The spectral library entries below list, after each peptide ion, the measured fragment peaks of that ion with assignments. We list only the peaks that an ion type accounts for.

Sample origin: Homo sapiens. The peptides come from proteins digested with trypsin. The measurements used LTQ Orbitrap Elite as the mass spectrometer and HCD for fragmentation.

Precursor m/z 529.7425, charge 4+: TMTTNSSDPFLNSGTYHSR
120.081	89	Imm-F
136.076	18	Imm-Y
174.088	11	int. NS-CO
175.120	17	y1
185.093	28	int. TT-H2O
202.083	22	int. NS
203.103	15	int. TT
205.101	77	a2
216.099	11	int. TN
217.134	100	int. PF-CO
228.135	12	int. LN
233.096	40	b2
233.165	32	int. FL-CO
245.129	65	int. PF
261.160	11	int. FL
262.152	34	y2
316.133	11	b3-H2O
334.143	11	b3
358.213	10	int. PFL
360.156	13	int. DPF
399.212	37	y3
404.189	16	y7^2
417.181	13	b4-H2O
426.880	12	y11^3
452.702	11	y8-NH3^2
461.214	16	y8^2
517.755	15	y9^2
562.275	30	y4
639.816	13	y11^2
663.323	17	y5
720.344	43	y6
807.376	59	y7
904.395	19	y8-NH3
921.419	83	y8
1017.480	10	y9-NH3
1034.503	42	y9
1181.574	15	y10
Match confidence: 99%

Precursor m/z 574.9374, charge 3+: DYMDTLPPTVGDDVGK
129.103	24	y1-H2O
130.087	9	y1-NH3
136.076	49	Imm-Y
147.113	12	y1
186.124	6	y2-H2O
204.135	19	y2
217.083	12	int. DT
247.076	14	int. MD
251.103	100	a2
279.098	24	b2
288.083	6	int. GDD
296.161	6	int. PPT
303.204	15	y3
330.113	15	int. MDT-H2O
348.123	15	int. MDT
387.153	5	int. VGDD
418.232	8	y4
444.230	6	y9^2
483.750	10	y10-H2O^2
492.755	14	y10^2
590.280	20	y6
689.348	14	y7
772.387	7	y8-H2O
790.394	10	y8
869.436	5	y9-H2O
887.450	19	y9
966.492	7	y10-H2O
984.502	12	y10
Match confidence: 99%

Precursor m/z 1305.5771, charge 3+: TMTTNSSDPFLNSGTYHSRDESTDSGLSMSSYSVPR
185.093	20	int. TT-H2O
202.083	11	int. NS
203.104	8	int. TT
205.101	48	a2
216.099	10	int. TN
217.134	9	int. PF-CO
233.096	44	b2
245.129	10	int. PF
255.146	10	y2-NH3
272.172	24	y2
316.133	15	b3-H2O
334.144	15	b3
417.182	15	b4-H2O
795.404	11	y7
838.328	8	b8
1013.473	16	y9
1030.968	17	y19^2
1099.496	16	y20^2
1181.029	9	y21^2
1183.582	8	y11
1260.071	14	y23^2
1270.614	60	y12
1303.586	21	y24^2
1352.097	9	y25-NH3^2
1360.601	35	y25^2
1417.145	19	y26^2
1530.206	14	y28-H2O^2
1530.699	32	y28-NH3^2
1539.210	100	y28^2
1573.714	9	y15
1683.755	8	y31^2
1702.768	11	y16
Match confidence: 99%